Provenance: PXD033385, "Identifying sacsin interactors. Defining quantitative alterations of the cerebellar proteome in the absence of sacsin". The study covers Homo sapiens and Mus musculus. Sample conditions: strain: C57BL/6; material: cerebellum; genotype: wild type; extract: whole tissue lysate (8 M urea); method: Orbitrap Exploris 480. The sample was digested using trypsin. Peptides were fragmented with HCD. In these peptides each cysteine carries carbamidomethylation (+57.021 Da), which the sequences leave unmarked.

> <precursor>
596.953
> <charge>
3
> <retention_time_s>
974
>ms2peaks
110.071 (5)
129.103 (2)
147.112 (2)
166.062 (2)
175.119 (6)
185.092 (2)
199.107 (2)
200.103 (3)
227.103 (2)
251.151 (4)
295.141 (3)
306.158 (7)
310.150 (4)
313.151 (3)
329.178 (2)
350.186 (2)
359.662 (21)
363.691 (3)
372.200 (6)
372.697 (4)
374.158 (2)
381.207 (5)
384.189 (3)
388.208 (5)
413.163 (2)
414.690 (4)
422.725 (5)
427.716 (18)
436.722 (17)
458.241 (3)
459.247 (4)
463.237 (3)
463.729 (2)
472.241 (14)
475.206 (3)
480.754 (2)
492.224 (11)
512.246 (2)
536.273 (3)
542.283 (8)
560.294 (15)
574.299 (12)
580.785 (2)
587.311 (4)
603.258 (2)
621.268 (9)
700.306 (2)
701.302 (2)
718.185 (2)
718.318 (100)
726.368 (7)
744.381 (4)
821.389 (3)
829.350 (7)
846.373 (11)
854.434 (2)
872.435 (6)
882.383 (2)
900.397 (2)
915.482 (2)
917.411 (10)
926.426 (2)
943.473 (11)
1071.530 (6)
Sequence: IHHATPSQAQPEGEMR (very strong, 99%)
Chemical formula: C74H117N25O25S; Calculated mass: 1787.8373 Da; Taxon: Mus musculus; Observed mass: 1787.837 Da; Order not fixed by the main ion series: I1-H2, G13-E14
Peak annotations:
mz,ion
175.119,y1
306.158,y2
492.224,y4
621.268,y5
718.318,y6
359.662,y6 2+
846.373,y7
917.411,y8
251.151,b2
388.208,b3
459.247,b4
560.294,b5
329.178,b6 2+
744.381,b7
372.697,b7 2+
872.435,b8
436.722,b8 2+
943.473,b9
472.241,b9 2+
1071.530,b10
536.273,b10 2+
475.206,y4-NH3
603.258,y5-H2O
700.306,y6-H2O
701.302,y6-NH3
829.350,y7-NH3
414.690,y7-H2O 2+
900.397,y8-NH3
542.283,b5-H2O
726.368,b7-H2O
363.691,b7-H2O 2+
854.434,b8-H2O
427.716,b8-H2O 2+
463.237,b9-H2O 2+
463.729,b9-NH3 2+
915.482,a9
185.092,internal PS
199.107,internal TP
200.103,internal QA
227.103,internal PE
295.141,internal PSQ-H2O
310.150,internal HAT
313.151,internal PSQ
384.189,internal PSQA
413.163,internal PEGE
512.246,internal PSQAQ
110.071,imm. H